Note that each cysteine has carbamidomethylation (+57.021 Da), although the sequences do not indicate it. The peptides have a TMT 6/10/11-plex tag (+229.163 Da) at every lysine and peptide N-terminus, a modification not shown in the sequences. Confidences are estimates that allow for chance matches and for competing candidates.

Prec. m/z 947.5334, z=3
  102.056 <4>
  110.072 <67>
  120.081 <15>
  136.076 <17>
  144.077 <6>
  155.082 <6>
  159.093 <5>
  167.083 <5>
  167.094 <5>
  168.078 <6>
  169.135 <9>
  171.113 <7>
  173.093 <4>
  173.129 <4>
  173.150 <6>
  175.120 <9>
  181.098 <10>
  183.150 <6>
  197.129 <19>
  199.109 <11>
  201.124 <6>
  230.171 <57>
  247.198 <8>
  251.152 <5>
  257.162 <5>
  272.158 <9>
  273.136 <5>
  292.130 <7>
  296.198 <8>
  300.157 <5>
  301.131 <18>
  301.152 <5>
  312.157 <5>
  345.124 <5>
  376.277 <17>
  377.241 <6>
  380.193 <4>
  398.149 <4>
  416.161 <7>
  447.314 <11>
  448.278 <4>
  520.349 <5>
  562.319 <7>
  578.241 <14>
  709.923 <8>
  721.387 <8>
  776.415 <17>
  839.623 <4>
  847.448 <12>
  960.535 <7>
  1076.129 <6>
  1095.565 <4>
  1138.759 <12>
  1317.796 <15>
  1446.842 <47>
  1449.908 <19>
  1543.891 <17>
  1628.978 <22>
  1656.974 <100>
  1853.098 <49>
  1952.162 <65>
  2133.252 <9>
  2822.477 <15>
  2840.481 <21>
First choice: FANVDAIKEPIPVVPTIHYQM, 99%
PTMs: only the fixed ones
Error: +2.5 ppm
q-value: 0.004
Protein match: Succinate dehydrogenase flavoprotein subunit (sdhA, Q0K8F9)
Location: 341-361
Matched peaks: y4 578.241, b1 377.241, b2 448.278, b3 562.319, b5 776.415, b6 847.448, b7 960.535, b8 1317.796, b9 1446.842, b10 1543.891, b11 1656.974, b13 1853.098, b14 1952.162, b16-NH3 2133.252, a11 1628.978, int(PV-CO) 169.135, int(PT-CO) 171.113, int(PT-H2O) 181.098, int(PV) 197.129, int(PT) 199.109, int(IH) 251.152, int(HY-CO) 273.136, int(YQ) 292.130, int(PVV) 296.198, int(DAI) 300.157, int(HY) 301.131, imm E 102.056, imm H 110.072, imm F 120.081, imm Y 136.076, cleaved tag 230.171

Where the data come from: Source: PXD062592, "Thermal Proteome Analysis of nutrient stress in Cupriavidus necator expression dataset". Taxonomy: Cupriavidus necator H16. The digesting enzyme was trypsin. Data acquired on Q Exactive. Charge deconvolution was applied to those fragments whose charge was readable.